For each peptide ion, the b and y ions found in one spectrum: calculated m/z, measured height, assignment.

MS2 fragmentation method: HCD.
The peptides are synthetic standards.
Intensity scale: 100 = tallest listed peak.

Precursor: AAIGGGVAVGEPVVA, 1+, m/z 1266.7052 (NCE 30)
189.12 10 y2+; 256.17 4 b3+; 313.19 15 b4+; 370.21 7 b5+
385.24 52 y4+; 427.23 22 b6+; 514.29 5 y5+; 526.30 73 b7+
597.34 100 b8+; 670.38 4 y7+; 696.40 40 b9+; 741.41 10 y8+
753.43 16 b10+; 882.47 27 b11+; 979.52 3 b12+; 1078.59 3 b13+

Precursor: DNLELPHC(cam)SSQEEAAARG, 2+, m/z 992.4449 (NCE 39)
230.08 100 b2+; 343.16 35 b3+; 374.21 3 y4+; 445.25 16 y5+
472.20 9 b4+; 574.29 11 y6+; 651.78 12 y12++; 700.30 5 y13++
703.34 5 y7+; 831.40 4 y8+; 918.43 9 y9+; 1005.46 18 y10+
1165.49 33 y11+; 1302.55 9 y12+; 1399.60 21 y13+

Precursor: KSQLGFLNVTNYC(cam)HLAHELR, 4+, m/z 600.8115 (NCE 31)
175.12 8 y1+; 216.13 2 b2+; 257.65 2 b5++; 277.66 3 y4++
288.20 20 y2+; 331.19 1 b6++; 344.19 4 b3+; 369.72 2 y6++
387.73 2 b7++; 417.25 8 y3+; 438.25 7 y7++; 444.75 2 b8++
457.28 7 b4+; 471.89 4 y11+++; 494.28 4 b9++; 504.92 1 y12+++
514.30 17 b5+; 518.26 14 y8++; 544.81 2 b10++; 554.30 14 y4+
580.63 1 y14+++; 599.79 27 y9++; 625.34 25 y5+; 656.81 48 y10++
661.37 57 b6+; 683.36 1 b12++; 707.34 100 y11++; 738.43 15 y6+
756.87 21 y12++; 774.45 23 b7+; 813.89 26 y13++; 870.44 4 y14++
875.48 16 y7+; 888.49 31 b8+; 987.56 5 b9+; 1029.02 1 y17++
1035.52 9 y8+; 1198.58 4 y9+; 1312.62 1 y10+; 1413.67 2 y11+